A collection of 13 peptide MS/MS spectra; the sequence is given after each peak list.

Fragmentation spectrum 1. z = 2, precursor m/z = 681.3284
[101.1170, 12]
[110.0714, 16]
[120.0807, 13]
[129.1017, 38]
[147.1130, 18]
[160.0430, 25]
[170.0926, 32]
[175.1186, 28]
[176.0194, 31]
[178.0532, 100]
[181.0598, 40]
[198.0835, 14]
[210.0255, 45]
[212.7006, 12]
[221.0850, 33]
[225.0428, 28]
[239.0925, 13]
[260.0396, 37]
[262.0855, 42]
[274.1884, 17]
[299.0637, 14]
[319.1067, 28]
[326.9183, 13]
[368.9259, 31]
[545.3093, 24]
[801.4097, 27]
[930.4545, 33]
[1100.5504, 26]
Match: NM[Oxidation]GIEQQAAEVR (very strong, 99%)
Precursor neutral mass: 1360.642 Da | Stretches of unproven order: N1-M2, A8-E10
Explained peaks: 175.1186 [y1+] | 274.1884 [y2+] | 545.3093 [y5+] | 801.4097 [y7+] | 930.4545 [y8+] | 1100.5504 [y10+] | 262.0855 [b2+] | 319.1067 [b3+]

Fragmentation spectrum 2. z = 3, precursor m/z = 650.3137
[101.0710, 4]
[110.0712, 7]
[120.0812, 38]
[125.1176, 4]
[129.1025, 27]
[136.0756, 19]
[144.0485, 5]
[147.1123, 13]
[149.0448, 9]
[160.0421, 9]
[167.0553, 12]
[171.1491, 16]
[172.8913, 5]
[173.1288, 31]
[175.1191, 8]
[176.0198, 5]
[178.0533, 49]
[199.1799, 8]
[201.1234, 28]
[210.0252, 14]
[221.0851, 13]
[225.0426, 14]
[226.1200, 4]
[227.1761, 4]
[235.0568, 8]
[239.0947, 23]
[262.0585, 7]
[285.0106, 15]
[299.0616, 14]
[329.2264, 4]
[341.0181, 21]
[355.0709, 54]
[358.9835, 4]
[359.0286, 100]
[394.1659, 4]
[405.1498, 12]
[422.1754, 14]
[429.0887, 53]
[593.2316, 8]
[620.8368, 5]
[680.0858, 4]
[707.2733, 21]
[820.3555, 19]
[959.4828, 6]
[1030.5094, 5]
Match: SLVTGKDEEAVLNEC[Carbamidomethyl]ER (strong, 90%)
Precursor neutral mass: 1947.919 Da | Stretches of unproven order: S1-L2, V3-E9, E14-E16
Explained peaks: 175.1191 [y1+] | 593.2316 [y4+] | 707.2733 [y5+] | 820.3555 [y6+] | 201.1234 [b2+] | 959.4828 [b9+] | 1030.5094 [b10+] | 173.1288 [a2+]

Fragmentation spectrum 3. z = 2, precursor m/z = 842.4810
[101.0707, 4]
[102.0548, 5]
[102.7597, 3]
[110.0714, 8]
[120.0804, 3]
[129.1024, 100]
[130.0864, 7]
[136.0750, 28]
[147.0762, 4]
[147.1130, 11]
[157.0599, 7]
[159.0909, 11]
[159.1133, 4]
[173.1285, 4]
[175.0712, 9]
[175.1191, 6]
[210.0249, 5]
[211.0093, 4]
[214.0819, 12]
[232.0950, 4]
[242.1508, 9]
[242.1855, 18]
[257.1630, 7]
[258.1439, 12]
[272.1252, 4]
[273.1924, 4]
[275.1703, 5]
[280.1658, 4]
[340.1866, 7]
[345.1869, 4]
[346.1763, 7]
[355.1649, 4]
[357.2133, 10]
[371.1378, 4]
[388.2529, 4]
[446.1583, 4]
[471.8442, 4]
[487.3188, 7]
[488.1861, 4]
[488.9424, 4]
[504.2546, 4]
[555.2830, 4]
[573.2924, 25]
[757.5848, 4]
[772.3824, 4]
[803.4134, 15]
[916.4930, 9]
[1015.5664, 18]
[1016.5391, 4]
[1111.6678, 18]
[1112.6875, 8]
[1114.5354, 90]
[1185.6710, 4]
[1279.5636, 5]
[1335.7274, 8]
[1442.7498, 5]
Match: LKDTDPTILEAVLQK (very strong, 99%)
Precursor neutral mass: 1682.947 Da | Stretches of unproven order: L1-K2, T4-D5, P6-A11
Explained peaks: 147.1130 [y1+] | 275.1703 [y2+] | 388.2529 [y3+] | 487.3188 [y4+] | 1111.6678 [y10+] | 1442.7498 [y13+] | 242.1855 [b2+] | 357.2133 [b3+] | 573.2924 [b5+] | 129.1024 [y1-H2O+] | 130.0864 [y1-NH3+] | 258.1439 [y2-NH3+] | 340.1866 [b3-NH3+] | 555.2830 [b5-H2O+] | 101.0707 [Q immonium] | 102.0548 [E immonium]

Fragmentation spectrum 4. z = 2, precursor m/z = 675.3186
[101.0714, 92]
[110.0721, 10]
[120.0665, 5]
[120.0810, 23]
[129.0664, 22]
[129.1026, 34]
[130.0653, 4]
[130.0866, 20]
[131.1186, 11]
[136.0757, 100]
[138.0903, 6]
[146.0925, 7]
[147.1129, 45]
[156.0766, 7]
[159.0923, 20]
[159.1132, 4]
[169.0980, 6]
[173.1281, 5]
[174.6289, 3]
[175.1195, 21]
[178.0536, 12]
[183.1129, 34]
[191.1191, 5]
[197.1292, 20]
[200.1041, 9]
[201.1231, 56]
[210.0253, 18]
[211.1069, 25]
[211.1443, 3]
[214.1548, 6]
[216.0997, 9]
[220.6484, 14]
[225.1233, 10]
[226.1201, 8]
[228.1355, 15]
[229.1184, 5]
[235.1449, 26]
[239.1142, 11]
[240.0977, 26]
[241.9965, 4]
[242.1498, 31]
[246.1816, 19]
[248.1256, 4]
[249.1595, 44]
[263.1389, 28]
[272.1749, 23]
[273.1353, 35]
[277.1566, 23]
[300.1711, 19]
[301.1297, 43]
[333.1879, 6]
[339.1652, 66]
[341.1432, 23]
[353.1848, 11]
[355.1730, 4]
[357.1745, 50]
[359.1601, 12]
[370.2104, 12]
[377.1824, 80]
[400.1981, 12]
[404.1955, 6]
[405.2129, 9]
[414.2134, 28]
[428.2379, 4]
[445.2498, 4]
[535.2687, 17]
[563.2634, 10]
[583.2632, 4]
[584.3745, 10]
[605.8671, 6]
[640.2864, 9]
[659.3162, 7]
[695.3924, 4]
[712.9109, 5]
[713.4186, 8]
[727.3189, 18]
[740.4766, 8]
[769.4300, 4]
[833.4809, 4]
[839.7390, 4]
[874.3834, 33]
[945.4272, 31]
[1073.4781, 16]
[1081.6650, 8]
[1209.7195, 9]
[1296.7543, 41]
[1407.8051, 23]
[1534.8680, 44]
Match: YLQAFSGYMNR (very strong, 99%)
Precursor neutral mass: 1348.623 Da | Stretches of unproven order: Y1-L2, Y8-N10
Explained peaks: 175.1195 [y1+] | 583.2632 [y4+] | 640.2864 [y5+] | 727.3189 [y6+] | 874.3834 [y7+] | 945.4272 [y8+] | 1073.4781 [y9+] | 277.1566 [b2+] | 405.2129 [b3+] | 249.1595 [a2+] | 101.0714 [Q immonium] | 120.0810 [F immonium] | 136.0757 [Y immonium]

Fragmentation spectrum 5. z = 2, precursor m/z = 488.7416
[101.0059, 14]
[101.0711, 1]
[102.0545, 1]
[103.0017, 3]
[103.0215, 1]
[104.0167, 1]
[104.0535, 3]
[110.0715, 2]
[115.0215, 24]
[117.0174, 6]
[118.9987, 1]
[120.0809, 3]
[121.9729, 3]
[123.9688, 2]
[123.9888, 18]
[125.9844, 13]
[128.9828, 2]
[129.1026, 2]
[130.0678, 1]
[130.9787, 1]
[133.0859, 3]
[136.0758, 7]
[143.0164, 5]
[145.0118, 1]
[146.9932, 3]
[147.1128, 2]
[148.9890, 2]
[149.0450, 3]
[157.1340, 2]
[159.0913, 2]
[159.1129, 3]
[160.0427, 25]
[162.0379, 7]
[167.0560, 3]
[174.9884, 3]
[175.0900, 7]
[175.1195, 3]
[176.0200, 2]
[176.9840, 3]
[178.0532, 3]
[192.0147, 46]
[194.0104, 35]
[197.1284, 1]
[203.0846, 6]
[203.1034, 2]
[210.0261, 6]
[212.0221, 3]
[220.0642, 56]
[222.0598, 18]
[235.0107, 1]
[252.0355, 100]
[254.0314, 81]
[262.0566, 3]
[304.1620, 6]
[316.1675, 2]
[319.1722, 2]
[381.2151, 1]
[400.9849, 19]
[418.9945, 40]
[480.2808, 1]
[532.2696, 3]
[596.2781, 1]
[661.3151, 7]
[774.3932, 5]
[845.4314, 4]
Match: MAIELDER (strong, 90%)
Precursor neutral mass: 975.469 Da | Stretches of unproven order: L5-D6
Explained peaks: 175.1195 [y1+] | 304.1620 [y2+] | 532.2696 [y4+] | 661.3151 [y5+] | 774.3932 [y6+] | 845.4314 [y7+] | 203.0846 [b2+] | 316.1675 [b3+] | 175.0900 [a2+] | 102.0545 [E immonium] | 104.0535 [M immonium]

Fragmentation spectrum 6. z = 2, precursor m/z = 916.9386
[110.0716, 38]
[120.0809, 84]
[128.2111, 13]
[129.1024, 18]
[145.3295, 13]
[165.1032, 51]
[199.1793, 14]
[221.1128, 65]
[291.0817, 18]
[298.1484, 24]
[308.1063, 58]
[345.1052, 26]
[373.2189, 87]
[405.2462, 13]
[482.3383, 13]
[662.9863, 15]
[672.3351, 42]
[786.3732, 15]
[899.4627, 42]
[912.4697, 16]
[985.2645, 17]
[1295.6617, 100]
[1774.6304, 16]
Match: FC[Carbamidomethyl]ETPWLLNPSDPTR (strong, 90%)
Precursor neutral mass: 1831.863 Da | Stretches of unproven order: F1-C2, E3-T4, P5-L7, P10-D12, P13-R15
Explained peaks: 373.2189 [y3+] | 672.3351 [y6+] | 786.3732 [y7+] | 899.4627 [y8+] | 1295.6617 [y11+] | 308.1063 [b2+] | 120.0809 [F immonium]

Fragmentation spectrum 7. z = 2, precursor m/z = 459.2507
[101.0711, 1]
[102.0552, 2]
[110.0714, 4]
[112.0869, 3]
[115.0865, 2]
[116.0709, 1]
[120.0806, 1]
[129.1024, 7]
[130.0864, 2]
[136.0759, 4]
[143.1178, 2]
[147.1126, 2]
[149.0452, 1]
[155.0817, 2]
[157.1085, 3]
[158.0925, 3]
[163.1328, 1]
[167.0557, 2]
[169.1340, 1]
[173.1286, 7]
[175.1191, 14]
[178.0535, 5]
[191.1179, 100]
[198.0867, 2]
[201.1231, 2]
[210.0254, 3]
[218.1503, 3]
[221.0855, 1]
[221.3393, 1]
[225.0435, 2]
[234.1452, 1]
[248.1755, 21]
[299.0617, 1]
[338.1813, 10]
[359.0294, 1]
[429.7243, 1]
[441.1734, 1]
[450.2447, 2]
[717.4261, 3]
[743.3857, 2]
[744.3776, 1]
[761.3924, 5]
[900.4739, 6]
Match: RPVFQDR (strong, 85%) or none of these (very weak, 15%)
Precursor neutral mass: 916.487 Da | Stretches of unproven order: P2-D6
Explained peaks: 175.1191 [y1+] | 761.3924 [y6+] | 743.3857 [b6+] | 157.1085 [y1-H2O+] | 158.0925 [y1-NH3+] | 744.3776 [y6-NH3+] | 450.2447 [precursor-H2O++] | 101.0711 [Q immonium] | 112.0869 [R-NH3 immonium] | 120.0806 [F immonium]

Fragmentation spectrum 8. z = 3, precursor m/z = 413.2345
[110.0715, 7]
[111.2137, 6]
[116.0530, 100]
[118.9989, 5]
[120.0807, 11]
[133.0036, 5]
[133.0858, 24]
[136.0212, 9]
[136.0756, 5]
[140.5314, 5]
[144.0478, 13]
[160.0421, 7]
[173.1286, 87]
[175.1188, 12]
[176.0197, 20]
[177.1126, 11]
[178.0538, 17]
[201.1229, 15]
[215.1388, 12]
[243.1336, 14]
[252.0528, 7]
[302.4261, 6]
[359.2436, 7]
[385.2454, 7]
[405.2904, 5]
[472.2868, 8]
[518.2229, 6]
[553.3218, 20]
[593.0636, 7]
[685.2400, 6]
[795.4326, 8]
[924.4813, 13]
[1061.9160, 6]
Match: SLIEEIGHALR (very strong, 99%)
Precursor neutral mass: 1236.682 Da | Stretches of unproven order: S1-L2, E5-I6, G7-H8, A9-L10
Explained peaks: 175.1188 [y1+] | 359.2436 [y3+] | 553.3218 [y5+] | 795.4326 [y7+] | 924.4813 [y8+] | 201.1229 [b2+] | 173.1286 [a2+] | 110.0715 [H immonium]

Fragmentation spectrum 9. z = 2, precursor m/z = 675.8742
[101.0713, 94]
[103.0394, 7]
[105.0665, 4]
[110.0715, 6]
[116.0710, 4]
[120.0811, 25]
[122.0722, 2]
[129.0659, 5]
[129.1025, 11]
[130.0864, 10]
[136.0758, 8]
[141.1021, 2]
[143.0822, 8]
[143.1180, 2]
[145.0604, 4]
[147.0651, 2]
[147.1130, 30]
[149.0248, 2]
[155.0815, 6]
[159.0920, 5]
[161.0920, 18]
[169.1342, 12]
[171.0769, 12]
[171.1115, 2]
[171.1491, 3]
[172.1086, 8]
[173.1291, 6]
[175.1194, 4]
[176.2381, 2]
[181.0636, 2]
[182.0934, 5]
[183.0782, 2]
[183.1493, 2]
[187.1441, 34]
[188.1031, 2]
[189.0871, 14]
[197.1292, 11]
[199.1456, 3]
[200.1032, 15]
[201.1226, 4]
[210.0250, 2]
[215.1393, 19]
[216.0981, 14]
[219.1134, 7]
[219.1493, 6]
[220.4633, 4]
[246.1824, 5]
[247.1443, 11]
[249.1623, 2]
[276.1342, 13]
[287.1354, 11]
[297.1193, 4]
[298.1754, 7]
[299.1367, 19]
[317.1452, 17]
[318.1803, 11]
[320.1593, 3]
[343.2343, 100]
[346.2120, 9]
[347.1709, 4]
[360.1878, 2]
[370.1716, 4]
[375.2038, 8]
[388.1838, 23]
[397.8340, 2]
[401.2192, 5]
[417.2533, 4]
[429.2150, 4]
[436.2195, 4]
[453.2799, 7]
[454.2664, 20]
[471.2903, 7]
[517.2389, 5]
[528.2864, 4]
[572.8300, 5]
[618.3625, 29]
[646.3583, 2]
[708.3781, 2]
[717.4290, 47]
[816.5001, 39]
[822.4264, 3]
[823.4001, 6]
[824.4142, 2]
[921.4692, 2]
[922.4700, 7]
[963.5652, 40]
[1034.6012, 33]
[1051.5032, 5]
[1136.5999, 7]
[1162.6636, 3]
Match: TSQAFVVFQPVK (very strong, 99%)
Precursor neutral mass: 1349.734 Da | Stretches of unproven order: T1-S2
Explained peaks: 147.1130 [y1+] | 246.1824 [y2+] | 343.2343 [y3+] | 471.2903 [y4+] | 618.3625 [y5+] | 717.4290 [y6+] | 816.5001 [y7+] | 963.5652 [y8+] | 1034.6012 [y9+] | 1162.6636 [y10+] | 189.0871 [b2+] | 317.1452 [b3+] | 388.1838 [b4+] | 129.1025 [y1-H2O+] | 130.0864 [y1-NH3+] | 453.2799 [y4-H2O+] | 454.2664 [y4-NH3+] | 171.0769 [b2-H2O+] | 299.1367 [b3-H2O+] | 370.1716 [b4-H2O+] | 517.2389 [b5-H2O+] | 161.0920 [a2+] | 360.1878 [a4+] | 169.1342 [int PV-CO] | 171.1491 [int VV-CO] | 172.1086 [int QA-CO] | 188.1031 [int SQ-CO] | 197.1292 [int PV] | 199.1456 [int VV] | 200.1032 [int QA] | 216.0981 [int SQ] | 219.1134 [int AF] | 219.1493 [int FV-CO] | 247.1443 [int FV] | 276.1342 [int FQ] | 287.1354 [int SQA] | 318.1803 [int AFV] | 346.2120 [int FVV] | 347.1709 [int QAF] | 375.2038 [int VFQ] | 417.2533 [int AFVV] | 101.0713 [Q immonium] | 120.0811 [F immonium]

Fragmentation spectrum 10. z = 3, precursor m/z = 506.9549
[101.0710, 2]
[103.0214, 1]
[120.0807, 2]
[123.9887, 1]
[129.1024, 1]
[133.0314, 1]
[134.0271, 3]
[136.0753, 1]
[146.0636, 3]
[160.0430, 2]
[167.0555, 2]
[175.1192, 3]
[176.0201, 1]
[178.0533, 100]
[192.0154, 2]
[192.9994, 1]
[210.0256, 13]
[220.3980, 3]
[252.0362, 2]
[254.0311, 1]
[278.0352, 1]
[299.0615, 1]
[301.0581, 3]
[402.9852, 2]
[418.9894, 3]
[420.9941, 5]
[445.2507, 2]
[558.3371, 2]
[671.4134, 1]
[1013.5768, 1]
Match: GALQNHQVLIQAAR (strong, 90%)
Precursor neutral mass: 1517.843 Da | Stretches of unproven order: G1-V8, Q11-A13
Explained peaks: 175.1192 [y1+] | 445.2507 [y4+] | 558.3371 [y5+] | 671.4134 [y6+] | 101.0710 [a2+]

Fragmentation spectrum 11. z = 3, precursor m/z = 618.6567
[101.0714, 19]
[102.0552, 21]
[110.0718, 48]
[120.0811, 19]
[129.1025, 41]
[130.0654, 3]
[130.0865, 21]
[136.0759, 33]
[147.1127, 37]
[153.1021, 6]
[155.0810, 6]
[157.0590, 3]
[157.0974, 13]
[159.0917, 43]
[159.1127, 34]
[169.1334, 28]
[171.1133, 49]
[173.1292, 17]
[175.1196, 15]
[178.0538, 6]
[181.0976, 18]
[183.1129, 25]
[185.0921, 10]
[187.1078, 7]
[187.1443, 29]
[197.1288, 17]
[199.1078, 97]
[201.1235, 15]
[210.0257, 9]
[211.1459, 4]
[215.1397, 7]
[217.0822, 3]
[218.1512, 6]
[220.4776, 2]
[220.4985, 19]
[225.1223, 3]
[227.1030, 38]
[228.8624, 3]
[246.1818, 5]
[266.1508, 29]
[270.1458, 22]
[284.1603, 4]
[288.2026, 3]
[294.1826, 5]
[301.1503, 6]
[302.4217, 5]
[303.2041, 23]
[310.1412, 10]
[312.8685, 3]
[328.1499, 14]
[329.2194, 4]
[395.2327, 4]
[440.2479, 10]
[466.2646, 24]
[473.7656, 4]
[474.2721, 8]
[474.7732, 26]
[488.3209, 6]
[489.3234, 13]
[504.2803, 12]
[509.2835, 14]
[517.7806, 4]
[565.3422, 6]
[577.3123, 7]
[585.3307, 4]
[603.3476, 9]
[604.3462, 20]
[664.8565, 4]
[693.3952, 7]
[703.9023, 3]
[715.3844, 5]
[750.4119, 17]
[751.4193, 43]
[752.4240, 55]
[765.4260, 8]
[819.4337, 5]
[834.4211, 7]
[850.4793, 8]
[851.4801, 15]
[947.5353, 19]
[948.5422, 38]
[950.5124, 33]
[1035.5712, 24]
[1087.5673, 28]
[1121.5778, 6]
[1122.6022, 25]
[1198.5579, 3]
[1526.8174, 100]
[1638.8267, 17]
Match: TPEPTLQHWAQVYGVK (very strong, 99%)
Precursor neutral mass: 1852.948 Da | Stretches of unproven order: T1-P2, L6-Q7, W9-A10
Explained peaks: 147.1127 [y1+] | 246.1818 [y2+] | 303.2041 [y3+] | 466.2646 [y4+] | 565.3422 [y5+] | 693.3952 [y6+] | 950.5124 [y8+] | 1087.5673 [y9+] | 664.8565 [y11++] | 715.3844 [y12++] | 1526.8174 [y13+] | 199.1078 [b2+] | 328.1499 [b3+] | 129.1025 [y1-H2O+] | 130.0865 [y1-NH3+] | 225.1223 [y4-NH3++] | 1638.8267 [y14-NH3+] | 819.4337 [y14-H2O++] | 181.0976 [b2-H2O+] | 310.1412 [b3-H2O+] | 171.1133 [a2+] | 157.0974 [int GV] | 187.1443 [int TL-CO] | 197.1288 [int TL-H2O] | 215.1397 [int TL] | 227.1030 [int PE] | 440.2479 [int PTLQ] | 577.3123 [int PTLQH] | 101.0714 [Q immonium] | 102.0552 [E immonium] | 110.0718 [H immonium] | 136.0759 [Y immonium] | 159.0917 [W immonium]

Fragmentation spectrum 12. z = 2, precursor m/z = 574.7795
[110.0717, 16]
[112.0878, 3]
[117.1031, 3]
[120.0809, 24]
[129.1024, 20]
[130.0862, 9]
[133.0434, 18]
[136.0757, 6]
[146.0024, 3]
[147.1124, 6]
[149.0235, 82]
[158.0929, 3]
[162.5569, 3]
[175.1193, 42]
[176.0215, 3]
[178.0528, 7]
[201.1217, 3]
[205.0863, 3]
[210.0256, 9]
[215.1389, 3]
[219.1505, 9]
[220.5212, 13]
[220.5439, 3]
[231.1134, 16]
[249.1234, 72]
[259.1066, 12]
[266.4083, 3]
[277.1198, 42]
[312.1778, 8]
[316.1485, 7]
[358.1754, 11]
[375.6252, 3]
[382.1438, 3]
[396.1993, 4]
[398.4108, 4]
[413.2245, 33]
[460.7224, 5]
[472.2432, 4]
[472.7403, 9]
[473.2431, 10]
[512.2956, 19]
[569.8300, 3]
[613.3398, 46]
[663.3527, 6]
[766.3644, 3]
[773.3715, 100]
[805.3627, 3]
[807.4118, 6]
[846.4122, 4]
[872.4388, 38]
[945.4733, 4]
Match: EFVC[Carbamidomethyl]TVTHR (very strong, 99%)
Precursor neutral mass: 1147.544 Da | Stretches of unproven order: E1-F2
Explained peaks: 175.1193 [y1+] | 312.1778 [y2+] | 413.2245 [y3+] | 512.2956 [y4+] | 613.3398 [y5+] | 773.3715 [y6+] | 872.4388 [y7+] | 277.1198 [b2+] | 158.0929 [y1-NH3+] | 396.1993 [y3-NH3+] | 259.1066 [b2-H2O+] | 358.1754 [b3-H2O+] | 249.1234 [a2+] | 201.1217 [int TV] | 110.0717 [H immonium] | 112.0878 [R-NH3 immonium] | 120.0809 [F immonium] | 133.0434 [C(cam) immonium]

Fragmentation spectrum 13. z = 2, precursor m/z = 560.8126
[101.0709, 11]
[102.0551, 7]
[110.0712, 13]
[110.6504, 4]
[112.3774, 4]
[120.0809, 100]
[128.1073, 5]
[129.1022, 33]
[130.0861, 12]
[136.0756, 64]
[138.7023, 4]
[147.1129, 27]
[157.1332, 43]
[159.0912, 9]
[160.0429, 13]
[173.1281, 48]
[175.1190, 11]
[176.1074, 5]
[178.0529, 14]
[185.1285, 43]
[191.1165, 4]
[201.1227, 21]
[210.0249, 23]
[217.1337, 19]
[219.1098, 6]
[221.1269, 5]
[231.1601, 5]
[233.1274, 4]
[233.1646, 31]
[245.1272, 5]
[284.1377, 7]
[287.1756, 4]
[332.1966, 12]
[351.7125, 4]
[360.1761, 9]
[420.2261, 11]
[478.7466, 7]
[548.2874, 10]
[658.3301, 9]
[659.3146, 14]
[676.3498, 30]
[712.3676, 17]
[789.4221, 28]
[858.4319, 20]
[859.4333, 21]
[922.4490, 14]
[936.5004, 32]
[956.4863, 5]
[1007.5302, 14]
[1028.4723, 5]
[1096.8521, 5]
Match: IAFIQQC[Carbamidomethyl]LK (very strong, 99%)
Precursor neutral mass: 1119.611 Da | Stretches of unproven order: C7-L8
Explained peaks: 147.1129 [y1+] | 420.2261 [y3+] | 548.2874 [y4+] | 676.3498 [y5+] | 789.4221 [y6+] | 936.5004 [y7+] | 1007.5302 [y8+] | 185.1285 [b2+] | 332.1966 [b3+] | 129.1022 [y1-H2O+] | 130.0861 [y1-NH3+] | 659.3146 [y5-NH3+] | 956.4863 [b8-H2O+] | 157.1332 [a2+] | 101.0709 [Q immonium] | 120.0809 [F immonium]

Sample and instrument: enzyme=trypsin. The peptides were measured on Orbitrap Fusion. Where isotope peaks gave a fragment's charge, it was converted to its singly charged m/z.